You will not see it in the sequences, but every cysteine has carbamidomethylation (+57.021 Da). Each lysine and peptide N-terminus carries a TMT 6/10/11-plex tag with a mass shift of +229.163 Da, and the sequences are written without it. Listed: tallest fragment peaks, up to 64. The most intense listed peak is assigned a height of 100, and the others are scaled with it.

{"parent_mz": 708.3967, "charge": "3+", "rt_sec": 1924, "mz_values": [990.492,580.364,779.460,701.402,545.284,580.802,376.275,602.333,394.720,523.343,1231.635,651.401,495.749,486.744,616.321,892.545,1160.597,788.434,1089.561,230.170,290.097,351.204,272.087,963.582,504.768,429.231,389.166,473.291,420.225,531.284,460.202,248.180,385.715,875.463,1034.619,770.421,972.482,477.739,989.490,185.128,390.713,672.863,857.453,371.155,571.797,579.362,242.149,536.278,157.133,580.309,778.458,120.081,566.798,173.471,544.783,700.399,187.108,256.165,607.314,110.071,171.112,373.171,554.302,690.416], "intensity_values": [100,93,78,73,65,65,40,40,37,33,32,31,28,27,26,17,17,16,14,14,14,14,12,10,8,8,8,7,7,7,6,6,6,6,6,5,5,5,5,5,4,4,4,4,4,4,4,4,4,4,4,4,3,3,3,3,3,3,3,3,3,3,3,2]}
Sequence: TAAEVSSDVAAIAGAGFK, probability 99%
Modified residues: only the fixed ones
Formula: C88[13C]8H157N21[15N]2O30
Calculated mass: 2122.1676 Da
Matched intensity: 65%
Bonds covered: 14 of 17
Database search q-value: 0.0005
Precursor neutral mass: 2122.168 Da
Order taken from the database: T1-A3, A13-G14
Matched peaks: [(990.49, "b(8)"), (580.36, "y(3)"), (779.46, "y(6)"), (701.40, "b(5)"), (376.28, "y(1)"), (602.33, "b(4)"), (523.34, "y(2)"), (1231.64, "b(11)"), (651.40, "y(4)"), (892.55, "y(7)"), (1160.60, "b(10)"), (788.43, "b(6)"), (1089.56, "b(9)"), (230.17, "whole tag"), (290.10, "internal SSD"), (272.09, "internal SSD-18"), (963.58, "y(8)"), (389.17, "internal VSSD"), (473.29, "b(3)"), (875.46, "b(7)"), (1034.62, "y(9)"), (770.42, "b(6)-18"), (972.48, "b(8)-18"), (185.13, "internal AI"), (857.45, "b(7)-18"), (242.15, "internal VAA"), (157.13, "internal AI-28"), (120.08, "imm. F"), (187.11, "internal VS"), (256.17, "internal AAI"), (171.11, "internal VA"), (373.17, "internal SDVA")]

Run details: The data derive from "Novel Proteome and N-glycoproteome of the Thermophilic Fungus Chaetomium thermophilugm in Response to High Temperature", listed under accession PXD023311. The specimen is from Thermochaetoides thermophila. Recorded for this sample: strain: CGMCC 3.17990; material: mycelium; medium: CCM medium; time: 3 days growth; temperature: 30, 50 and 55 °C mixed in one TMT set; fraction: 5. Protease used: trypsin. Measured on Q Exactive Plus (HCD).